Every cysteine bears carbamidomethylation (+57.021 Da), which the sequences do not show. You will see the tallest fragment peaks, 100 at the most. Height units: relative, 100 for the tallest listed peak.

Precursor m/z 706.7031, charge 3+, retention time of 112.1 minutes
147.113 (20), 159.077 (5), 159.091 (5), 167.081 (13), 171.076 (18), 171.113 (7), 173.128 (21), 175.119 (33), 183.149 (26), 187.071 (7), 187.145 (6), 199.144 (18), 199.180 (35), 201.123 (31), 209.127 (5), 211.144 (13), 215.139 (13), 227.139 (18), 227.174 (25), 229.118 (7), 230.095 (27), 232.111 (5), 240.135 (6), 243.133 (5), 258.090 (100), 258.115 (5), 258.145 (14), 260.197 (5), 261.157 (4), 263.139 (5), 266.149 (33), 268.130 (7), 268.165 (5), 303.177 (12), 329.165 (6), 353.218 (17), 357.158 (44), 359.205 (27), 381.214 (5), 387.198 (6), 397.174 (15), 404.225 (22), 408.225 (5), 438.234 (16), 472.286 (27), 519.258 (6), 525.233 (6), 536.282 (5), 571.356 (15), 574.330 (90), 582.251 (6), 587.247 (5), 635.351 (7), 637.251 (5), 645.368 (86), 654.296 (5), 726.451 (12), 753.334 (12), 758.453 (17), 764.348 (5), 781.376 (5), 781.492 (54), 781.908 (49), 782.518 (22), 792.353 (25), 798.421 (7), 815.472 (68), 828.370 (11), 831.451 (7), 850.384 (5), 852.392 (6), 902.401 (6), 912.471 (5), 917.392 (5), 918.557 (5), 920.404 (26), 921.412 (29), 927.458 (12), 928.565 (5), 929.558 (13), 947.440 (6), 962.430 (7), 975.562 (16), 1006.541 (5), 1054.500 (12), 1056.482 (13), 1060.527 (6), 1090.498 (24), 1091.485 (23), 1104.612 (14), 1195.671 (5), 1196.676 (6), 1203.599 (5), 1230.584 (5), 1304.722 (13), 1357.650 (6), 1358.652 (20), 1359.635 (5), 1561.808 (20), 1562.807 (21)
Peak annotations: y1 +R = 175.119, y3 +PS = 359.205, y4 +L = 472.286, y5 +V = 571.356, y7 +PL = 781.492, y8 +H = 918.557, y9 +G = 975.562, y10 +E = 1104.612, y12 +SL = 1304.722, y14 +PC = 1561.808, b2 +VT = 201.123, a2 = 173.128, y14 13C = 1562.807
Best hit: VTPCVPCSLEGHPLVLPSR
Chance of being right: 0.90
Close rivals: none
Modifications: only the fixed ones
Precursor error: +5.3 ppm
Explained intensity: 18%
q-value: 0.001
Organism: Mus musculus
Observed mass: 2117.087 Da

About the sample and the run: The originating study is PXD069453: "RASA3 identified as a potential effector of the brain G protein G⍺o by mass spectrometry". Sample from Mus musculus. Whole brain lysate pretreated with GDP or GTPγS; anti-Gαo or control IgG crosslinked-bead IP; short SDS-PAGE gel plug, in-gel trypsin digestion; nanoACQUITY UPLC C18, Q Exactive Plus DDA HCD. Sample details: material: whole brain lysate immunoprecipitate; treatment: anti-Gαo IP, GDP; dose: 100 µM nucleotide; extract: gel plug in-gel tryptic digest. The digestion used trypsin. Acquired on Q Exactive Plus with HCD.